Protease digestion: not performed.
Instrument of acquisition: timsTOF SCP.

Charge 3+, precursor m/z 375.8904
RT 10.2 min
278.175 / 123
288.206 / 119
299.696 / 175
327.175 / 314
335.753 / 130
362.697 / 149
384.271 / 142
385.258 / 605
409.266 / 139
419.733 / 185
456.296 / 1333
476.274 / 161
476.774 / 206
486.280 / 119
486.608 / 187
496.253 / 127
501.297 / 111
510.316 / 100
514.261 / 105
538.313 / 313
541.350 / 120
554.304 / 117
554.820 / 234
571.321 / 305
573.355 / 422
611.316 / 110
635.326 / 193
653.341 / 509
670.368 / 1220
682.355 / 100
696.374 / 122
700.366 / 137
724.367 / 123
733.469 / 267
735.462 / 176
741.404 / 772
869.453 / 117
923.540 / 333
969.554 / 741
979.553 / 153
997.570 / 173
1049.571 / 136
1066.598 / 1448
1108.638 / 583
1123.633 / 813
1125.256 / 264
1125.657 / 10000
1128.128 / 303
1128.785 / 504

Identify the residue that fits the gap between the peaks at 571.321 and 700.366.
They sit 129.045 apart, and that matches glutamate (E) (residue mass 129.043).

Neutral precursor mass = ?
(m/z − 1.00728) × 3 = 1124.649 Da.

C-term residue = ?
That is arginine (R).

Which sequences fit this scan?
RLREDAPLR (0.99)

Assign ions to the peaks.
mz,ion
288.206,y2
385.258,y3
456.296,y4
571.321,y5
700.366,y6
969.554,y8
278.175,b4 2+
670.368,b5
741.404,b6
419.733,b7 2+
476.274,b8 2+
682.355,y6-H2O
409.266,b3-NH3
538.313,b4-NH3
653.341,b5-NH3
327.175,b5-NH3 2+
362.697,b6-NH3 2+
1125.657,precursor
514.261,internal-LRED

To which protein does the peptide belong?
LEM domain-containing protein 2 (LEMD2, Q8NC56), residues 67 to 75.

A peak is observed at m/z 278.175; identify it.
The ion b4 2+ accounts for m/z 278.175: the first 4 residues (RLRE), charge 2+.

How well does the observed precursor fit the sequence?
The mass error is +7.0 ppm, as the calculated m/z is 375.8878.